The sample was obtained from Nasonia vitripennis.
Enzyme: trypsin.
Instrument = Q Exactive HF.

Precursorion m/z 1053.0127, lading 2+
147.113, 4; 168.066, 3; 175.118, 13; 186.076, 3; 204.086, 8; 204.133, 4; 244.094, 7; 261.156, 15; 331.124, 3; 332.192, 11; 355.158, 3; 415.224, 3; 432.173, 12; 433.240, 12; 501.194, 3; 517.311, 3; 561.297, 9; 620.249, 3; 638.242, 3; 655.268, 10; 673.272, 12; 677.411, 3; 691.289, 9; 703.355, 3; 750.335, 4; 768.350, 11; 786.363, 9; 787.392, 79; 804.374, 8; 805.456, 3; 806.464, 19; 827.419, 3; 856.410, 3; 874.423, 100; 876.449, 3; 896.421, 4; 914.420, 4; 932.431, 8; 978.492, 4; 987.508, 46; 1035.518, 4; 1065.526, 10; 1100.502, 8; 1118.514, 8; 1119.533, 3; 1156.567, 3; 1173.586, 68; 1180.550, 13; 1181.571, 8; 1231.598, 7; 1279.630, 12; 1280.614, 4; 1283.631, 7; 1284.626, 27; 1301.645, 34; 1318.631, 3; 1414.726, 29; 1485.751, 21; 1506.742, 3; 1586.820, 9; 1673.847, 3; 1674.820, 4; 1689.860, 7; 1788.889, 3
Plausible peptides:
* TSQDSTALQWLSPEQTAGGK | confident, 99%
Mods: none
Theoretical neutral mass: 2104.0073 Da
Mass error: +1.7 ppm
Cleavages seen: 16 of 19
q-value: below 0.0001
Protein: Leukotriene A(4) hydrolase (A0A7M7G9D0)
Interpreted peaks: {"147.113": "y1", "204.133": "y2", "244.094": "internal QD", "261.156": "y3", "331.124": "internal SQD", "332.192": "y4", "355.158": "internal PEQ", "415.224": "y5-H2O", "432.173": "b4", "433.240": "y5", "501.194": "b5-H2O", "561.297": "y6", "620.249": "b6", "673.272": "b7-H2O", "691.289": "b7", "786.363": "b8-H2O", "787.392": "y8", "804.374": "b8", "856.410": "y9-H2O", "874.423": "y9", "914.420": "b9-H2O", "932.431": "b9", "987.508": "y10", "1100.502": "b10-H2O", "1118.514": "b10", "1156.567": "y11-NH3", "1173.586": "y11", "1231.598": "b11", "1283.631": "y12-H2O", "1284.626": "y12-NH3", "1301.645": "y12", "1318.631": "b12", "1414.726": "y13", "1485.751": "y14", "1586.820": "y15", "1673.847": "y16", "1788.889": "y17"}